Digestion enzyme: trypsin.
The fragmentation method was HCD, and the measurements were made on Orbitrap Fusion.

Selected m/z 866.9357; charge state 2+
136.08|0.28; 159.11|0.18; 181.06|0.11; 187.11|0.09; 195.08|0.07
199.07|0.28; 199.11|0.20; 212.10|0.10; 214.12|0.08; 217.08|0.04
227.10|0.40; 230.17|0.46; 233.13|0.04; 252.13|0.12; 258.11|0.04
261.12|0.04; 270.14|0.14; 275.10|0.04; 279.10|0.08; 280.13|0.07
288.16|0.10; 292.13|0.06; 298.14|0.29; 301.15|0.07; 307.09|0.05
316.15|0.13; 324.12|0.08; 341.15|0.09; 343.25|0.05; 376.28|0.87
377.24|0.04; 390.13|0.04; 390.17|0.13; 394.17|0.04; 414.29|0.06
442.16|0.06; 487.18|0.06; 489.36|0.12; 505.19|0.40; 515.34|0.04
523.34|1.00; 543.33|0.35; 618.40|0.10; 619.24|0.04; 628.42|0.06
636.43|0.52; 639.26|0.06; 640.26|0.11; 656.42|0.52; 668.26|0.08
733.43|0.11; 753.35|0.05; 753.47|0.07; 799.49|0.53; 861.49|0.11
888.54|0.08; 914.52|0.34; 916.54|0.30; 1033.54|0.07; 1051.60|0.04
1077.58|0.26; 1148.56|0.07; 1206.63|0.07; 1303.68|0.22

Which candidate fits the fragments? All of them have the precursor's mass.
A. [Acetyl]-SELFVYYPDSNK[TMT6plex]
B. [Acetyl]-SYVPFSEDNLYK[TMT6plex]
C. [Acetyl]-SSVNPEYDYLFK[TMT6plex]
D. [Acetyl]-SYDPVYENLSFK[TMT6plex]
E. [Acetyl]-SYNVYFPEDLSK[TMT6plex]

Answer C: [Acetyl]-SSVNPEYDYLFK[TMT6plex]. Tally of matched b and y ions: 1 for A, 1 for B, 10 for C, 3 for D and 1 for E.

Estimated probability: 99%
Fragment annotation:
- immonium Y, 136.08
- int. SV-CO, 159.11
- int. SV, 187.11
- b2-H2O, 199.07
- int. PE-CO, 199.11
- int. NP, 212.10
- int. VN, 214.12
- b2, 217.08
- int. PE, 227.10
- tag ion, 230.17
- int. YD, 279.10
- a3, 288.16
- b3-H2O, 298.14
- int. SVN, 301.15
- b3, 316.15
- int. NPE, 341.15
- y1, 376.28
- int. PEY, 390.17
- int. YDY, 442.16
- int. PEYD, 505.19
- y2, 523.34
- y3, 636.43
- b6-NH3, 639.26
- int. PEYDY, 668.26
- y4, 799.49
- y5, 914.52
- y6, 1077.58
- y7, 1206.63
- y8, 1303.68